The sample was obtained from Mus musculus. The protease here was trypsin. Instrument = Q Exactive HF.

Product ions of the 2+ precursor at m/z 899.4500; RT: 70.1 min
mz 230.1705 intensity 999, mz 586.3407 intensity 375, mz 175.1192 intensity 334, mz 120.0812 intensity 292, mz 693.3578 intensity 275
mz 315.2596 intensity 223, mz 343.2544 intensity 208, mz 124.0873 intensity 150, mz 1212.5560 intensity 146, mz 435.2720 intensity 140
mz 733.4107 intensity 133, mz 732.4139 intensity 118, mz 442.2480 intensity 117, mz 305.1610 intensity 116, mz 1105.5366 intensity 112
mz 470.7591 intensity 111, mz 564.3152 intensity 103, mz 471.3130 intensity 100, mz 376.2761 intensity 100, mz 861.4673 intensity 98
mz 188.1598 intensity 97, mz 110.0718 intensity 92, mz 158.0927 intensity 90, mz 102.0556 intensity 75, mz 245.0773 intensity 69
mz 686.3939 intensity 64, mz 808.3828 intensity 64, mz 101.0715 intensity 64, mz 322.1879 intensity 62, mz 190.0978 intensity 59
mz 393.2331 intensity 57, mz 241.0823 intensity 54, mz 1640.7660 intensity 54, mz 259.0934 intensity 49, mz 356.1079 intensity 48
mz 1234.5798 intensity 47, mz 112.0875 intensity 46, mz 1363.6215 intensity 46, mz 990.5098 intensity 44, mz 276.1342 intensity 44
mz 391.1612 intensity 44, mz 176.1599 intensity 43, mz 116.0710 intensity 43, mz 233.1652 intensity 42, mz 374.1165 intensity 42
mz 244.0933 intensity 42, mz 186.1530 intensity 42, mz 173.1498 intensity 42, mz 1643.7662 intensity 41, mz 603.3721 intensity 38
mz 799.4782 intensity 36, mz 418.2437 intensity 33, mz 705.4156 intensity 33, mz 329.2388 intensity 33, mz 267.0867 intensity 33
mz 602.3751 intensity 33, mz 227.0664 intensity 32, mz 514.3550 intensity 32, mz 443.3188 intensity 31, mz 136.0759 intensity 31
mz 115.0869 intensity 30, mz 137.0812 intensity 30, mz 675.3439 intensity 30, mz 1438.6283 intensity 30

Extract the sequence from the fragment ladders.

Charge 2+ and m/z 899.4500 put the neutral mass of the precursor at 1796.885 Da.

y series, reading in from the C-terminus, initial value water plus a proton (19.018):
y1 175.1192: +156.1014 = R
y2 322.1879: +147.0687 = F
y3 435.2720: +113.0841 = L/I
y4 564.3152: +129.0432 = E
y5 693.3578: +129.0426 = E
y6 808.3828: +115.0250 = D
y? 1212.5560: +404.1732 = a stretch that the mass alone does not identify
What remains between the final y ion and the whole peptide (MH+)? 585.34 = a stretch that the mass alone does not identify

The b series goes from the N-terminus, and its starting value is a proton (1.007):
b1 343.2544: +342.2471 = L/I with the terminal +229.16
b2 471.3130: +128.0586 = Q
b3 586.3407: +115.0277 = D
b4 733.4107: +147.0700 = F
b5 861.4673: +128.0566 = Q
b6 990.5098: +129.0425 = E
b7 1105.5366: +115.0268 = D
b8 1234.5798: +129.0432 = E
b9 1363.6215: +129.0417 = E
How far from the last b ion to MH+ minus water? 416.26 = a stretch that the mass alone does not identify

The peptide that matches is [TMT6plex]-IQDFQEDEELFR, with a calculated mass of 1796.878 Da. These steps cannot tell L from I.

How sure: 99%
Fragment ions: 175.1192: y1 +R, 322.1879: y2 +F, 435.2720: y3 +L, 564.3152: y4 +E, 693.3578: y5 +E, 808.3828: y6 +D, 1212.5560: y9 +FQE, 343.2544: b1 +[TMT6plex]-I, 471.3130: b2 +Q, 586.3407: b3 +D, 733.4107: b4 +F, 861.4673: b5 +Q, 990.5098: b6 +E, 1105.5366: b7 +D, 1234.5798: b8 +E, 1363.6215: b9 +E, 158.0927: y1-NH3, 305.1610: y2-NH3, 418.2437: y3-NH3, 675.3439: y5-H2O, 315.2596: a1, 443.3188: a2, 705.4156: a4, 227.0664: int ED-H2O, 241.0823: int EE-H2O, 244.0933: int QD, 245.0773: int ED, 259.0934: int EE, 276.1342: int FQ, 391.1612: int QDF, 101.0715: Imm-Q, 102.0556: Imm-E, 112.0875: Imm-R-NH3, 120.0812: Imm-F, 230.1705: cleaved tag